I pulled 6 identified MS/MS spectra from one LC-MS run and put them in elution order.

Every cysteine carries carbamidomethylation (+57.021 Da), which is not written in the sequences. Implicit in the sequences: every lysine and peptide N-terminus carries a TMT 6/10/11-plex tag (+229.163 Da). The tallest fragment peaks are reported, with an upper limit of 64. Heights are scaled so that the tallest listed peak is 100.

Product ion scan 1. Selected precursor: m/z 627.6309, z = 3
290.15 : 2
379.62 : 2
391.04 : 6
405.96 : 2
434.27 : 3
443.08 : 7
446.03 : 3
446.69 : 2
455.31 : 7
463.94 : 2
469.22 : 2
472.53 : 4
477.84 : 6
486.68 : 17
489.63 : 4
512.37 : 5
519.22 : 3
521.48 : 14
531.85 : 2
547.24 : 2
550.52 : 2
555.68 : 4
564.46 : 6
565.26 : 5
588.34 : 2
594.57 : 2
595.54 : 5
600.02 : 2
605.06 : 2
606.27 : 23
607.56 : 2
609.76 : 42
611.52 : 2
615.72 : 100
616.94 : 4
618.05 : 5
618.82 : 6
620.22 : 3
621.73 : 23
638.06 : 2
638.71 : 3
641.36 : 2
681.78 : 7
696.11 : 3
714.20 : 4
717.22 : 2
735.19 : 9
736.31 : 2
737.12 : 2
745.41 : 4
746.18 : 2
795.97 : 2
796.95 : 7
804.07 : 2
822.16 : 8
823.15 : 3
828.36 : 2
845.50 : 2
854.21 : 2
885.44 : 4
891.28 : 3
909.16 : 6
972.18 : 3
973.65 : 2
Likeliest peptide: QLENGGGSSSESQTDR
Assignment confidence: 0.99
Assignments:
- y2+, 290.15
- y3+, 391.04
- b8++, 486.68
- y4+, 519.22
- b9-H2O++, 521.48
- y11++, 555.68
- y5+, 606.27
- precursor-H2O+++, 621.73
- b4+, 714.20
- y6+, 735.19
- y6+ isotope, 736.31
- y7+, 822.16
- y7+ isotope, 823.15
- b7+, 885.44
- y8+, 909.16

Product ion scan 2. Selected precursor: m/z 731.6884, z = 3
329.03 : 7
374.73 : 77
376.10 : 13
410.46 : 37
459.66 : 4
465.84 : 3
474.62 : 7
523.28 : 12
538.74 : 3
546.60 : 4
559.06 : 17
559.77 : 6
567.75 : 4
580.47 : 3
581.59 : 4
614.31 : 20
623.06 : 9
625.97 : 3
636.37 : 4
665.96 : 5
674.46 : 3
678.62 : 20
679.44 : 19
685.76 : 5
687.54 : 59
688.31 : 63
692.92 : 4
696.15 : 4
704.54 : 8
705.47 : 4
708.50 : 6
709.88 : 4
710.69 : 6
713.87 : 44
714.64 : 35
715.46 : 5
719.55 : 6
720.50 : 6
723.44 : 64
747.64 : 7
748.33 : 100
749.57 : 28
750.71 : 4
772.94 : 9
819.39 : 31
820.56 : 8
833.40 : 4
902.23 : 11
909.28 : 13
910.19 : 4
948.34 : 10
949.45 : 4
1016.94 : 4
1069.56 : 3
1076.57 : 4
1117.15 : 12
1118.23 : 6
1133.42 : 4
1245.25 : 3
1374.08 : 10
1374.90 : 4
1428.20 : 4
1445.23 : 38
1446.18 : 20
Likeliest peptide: GQNDEENTQEAPQM[Oxidation]K
Assignment confidence: 0.99
Assignments:
- y4++, 374.73
- y1+, 376.10
- y5++, 410.46
- y6++, 474.62
- y2+, 523.28
- y7++, 538.74
- b8++, 559.06
- b9-H2O++, 614.31
- b9++, 623.06
- b10-H2O++, 678.62
- b10++, 687.54
- y10++, 710.69
- b11++, 723.44
- y4+, 748.33
- y5+, 819.39
- y5+ isotope, 820.56
- b6+, 902.23
- b14++, 909.28
- y6+, 948.34
- y6+ isotope, 949.45
- y7+, 1076.57
- b8+, 1117.15
- b8+ isotope, 1118.23
- b9+, 1245.25
- b11+, 1445.23
- b11+ isotope, 1446.18

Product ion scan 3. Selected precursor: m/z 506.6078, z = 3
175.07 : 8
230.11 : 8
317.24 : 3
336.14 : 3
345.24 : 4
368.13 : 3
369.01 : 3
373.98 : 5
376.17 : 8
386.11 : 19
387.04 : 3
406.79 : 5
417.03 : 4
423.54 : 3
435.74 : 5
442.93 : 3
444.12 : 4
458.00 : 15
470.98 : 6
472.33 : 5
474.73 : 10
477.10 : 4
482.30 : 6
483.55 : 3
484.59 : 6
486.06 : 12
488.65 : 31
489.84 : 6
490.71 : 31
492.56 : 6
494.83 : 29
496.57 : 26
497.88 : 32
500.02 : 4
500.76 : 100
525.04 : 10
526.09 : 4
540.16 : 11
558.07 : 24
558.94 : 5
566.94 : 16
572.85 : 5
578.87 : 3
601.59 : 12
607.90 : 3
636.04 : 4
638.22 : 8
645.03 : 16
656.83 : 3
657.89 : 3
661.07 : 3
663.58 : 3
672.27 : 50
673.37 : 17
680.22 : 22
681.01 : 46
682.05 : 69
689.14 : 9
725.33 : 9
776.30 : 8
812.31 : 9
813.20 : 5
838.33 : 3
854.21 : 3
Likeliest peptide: SGPSMSSLRPNR
Assignment confidence: 0.99
Assignments:
- y1+, 175.07
- b1+, 317.24
- y3-H2O+, 368.13
- b2+, 373.98
- y3+, 386.11
- y3+ isotope, 387.04
- b8++, 488.65
- precursor-H2O+++, 500.76
- b4-H2O+, 540.16
- b9++, 566.94
- y10++, 572.85
- y11++, 601.59
- b11++, 672.27
- b5+, 689.14
- y6-NH3+, 725.33
- b6+, 776.30
- y7-NH3+, 812.31
- y7-NH3+ isotope, 813.20

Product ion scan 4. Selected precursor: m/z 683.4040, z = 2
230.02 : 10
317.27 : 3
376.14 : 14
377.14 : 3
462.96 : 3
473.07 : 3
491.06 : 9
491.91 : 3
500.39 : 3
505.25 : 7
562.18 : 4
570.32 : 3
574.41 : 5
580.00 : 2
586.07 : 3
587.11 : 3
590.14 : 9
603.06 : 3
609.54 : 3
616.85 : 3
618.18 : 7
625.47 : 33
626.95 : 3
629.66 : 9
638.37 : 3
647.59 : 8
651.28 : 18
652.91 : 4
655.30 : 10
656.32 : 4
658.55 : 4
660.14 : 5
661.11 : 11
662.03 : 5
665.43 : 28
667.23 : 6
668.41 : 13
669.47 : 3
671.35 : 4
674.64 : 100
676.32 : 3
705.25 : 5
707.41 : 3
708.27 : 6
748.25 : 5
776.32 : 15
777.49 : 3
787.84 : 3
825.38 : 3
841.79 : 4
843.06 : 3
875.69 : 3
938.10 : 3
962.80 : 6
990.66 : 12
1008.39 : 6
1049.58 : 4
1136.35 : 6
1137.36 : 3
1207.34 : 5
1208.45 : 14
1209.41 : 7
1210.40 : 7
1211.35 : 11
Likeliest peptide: SSSVASLEK
Assignment confidence: 0.99
Assignments:
- y1+ or a2+, 376.14
- b3-H2O+, 473.07
- b3+, 491.06
- b3+ isotope, 491.91
- y2+, 505.25
- a4+, 562.18
- b4+, 590.14
- y3+, 618.18
- b5+, 661.11
- b5+ isotope, 662.03
- precursor-H2O++, 674.64
- y4+, 705.25
- b6+, 748.25
- y5+, 776.32
- y5+ isotope, 777.49
- b8+, 990.66
- y8+, 1049.58

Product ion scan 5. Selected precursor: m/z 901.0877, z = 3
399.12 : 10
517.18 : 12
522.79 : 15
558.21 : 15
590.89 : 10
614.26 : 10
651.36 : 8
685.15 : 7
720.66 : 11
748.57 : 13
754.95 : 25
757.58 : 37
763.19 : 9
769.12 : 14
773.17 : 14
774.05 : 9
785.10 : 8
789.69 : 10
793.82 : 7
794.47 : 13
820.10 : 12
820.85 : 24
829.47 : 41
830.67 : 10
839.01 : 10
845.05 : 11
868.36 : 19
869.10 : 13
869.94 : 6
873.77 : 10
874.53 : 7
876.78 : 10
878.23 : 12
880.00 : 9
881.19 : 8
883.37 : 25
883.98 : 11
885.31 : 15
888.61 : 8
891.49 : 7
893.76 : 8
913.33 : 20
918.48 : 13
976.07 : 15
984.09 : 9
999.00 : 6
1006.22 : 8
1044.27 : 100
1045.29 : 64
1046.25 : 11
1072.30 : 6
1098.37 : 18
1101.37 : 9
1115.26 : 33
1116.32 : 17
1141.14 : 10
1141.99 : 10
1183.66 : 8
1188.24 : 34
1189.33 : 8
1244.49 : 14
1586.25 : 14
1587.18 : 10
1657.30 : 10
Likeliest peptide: SAEPADLMGSPTAEAPSSPDGEEAR
Assignment confidence: 0.90
Assignments:
- b3+, 517.18
- y10++ or b8++, 522.79
- y11++, 558.21
- b4+, 614.26
- b5+, 685.15
- y15++, 757.58
- y7+, 773.17
- y7+ isotope, 774.05
- b14++, 793.82
- b15++ or y17++, 829.47
- b16++, 878.23
- a7+, 885.31
- b7+, 913.33
- y10+ or b8+, 1044.27
- y11-NH3+, 1098.37
- b9+, 1101.37
- y11+, 1115.26
- y11+ isotope, 1116.32
- b10+, 1188.24
- b10+ isotope, 1189.33
- y12+, 1244.49

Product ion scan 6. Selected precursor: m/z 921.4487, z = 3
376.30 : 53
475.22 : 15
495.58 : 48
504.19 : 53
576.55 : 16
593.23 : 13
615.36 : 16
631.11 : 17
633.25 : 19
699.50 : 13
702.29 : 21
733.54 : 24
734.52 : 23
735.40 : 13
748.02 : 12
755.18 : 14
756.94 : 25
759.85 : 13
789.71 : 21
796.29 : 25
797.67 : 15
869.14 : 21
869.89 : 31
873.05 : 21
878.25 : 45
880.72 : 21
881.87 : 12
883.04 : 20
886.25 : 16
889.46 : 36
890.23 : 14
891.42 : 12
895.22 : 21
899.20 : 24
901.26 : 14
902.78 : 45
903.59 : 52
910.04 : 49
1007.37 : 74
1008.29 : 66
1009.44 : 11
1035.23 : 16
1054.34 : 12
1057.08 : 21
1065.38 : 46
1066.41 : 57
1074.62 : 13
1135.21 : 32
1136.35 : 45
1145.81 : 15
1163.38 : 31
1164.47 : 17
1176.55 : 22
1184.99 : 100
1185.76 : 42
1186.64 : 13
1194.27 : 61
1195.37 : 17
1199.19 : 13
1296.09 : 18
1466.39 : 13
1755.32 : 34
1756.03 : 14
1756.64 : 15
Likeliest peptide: QSWASSSSLSDTCEPNYGTVK
Assignment confidence: 0.99
Assignments:
- y1+, 376.30
- y2+, 475.22
- y7++, 504.19
- b3+, 631.11
- y4+, 633.25
- y10++, 699.50
- b4+, 702.29
- b12++, 733.54
- y11++, 756.94
- y5+, 796.29
- b14-H2O++, 869.14
- b14++, 878.25
- y7+, 1007.37
- b17++, 1065.38
- y18++, 1066.41
- y8+, 1136.35
- b9+, 1163.38
- b9+ isotope, 1164.47
- b20-H2O++, 1184.99
- b20++, 1194.27
- b12+, 1466.39

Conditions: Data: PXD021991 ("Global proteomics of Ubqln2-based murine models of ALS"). The study's record names Homo sapiens and Mus musculus. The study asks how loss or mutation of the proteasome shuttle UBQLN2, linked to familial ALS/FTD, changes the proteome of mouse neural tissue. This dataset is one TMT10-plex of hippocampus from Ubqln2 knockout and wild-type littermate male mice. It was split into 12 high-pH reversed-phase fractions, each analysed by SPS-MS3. Urea lysis, reduction/alkylation, methanol-chloroform precipitation, LysC/trypsin digestion, TMT10-plex labelling, basic-pH reversed-phase fractionation (12 fractions), nanoLC C18 with SPS-MS3 on an Orbitrap Fusion. Proteins were cut into peptides with trypsin. Fragmentation mode: CID. Fragments were measured at unit resolution, so match them within 0.5 m/z.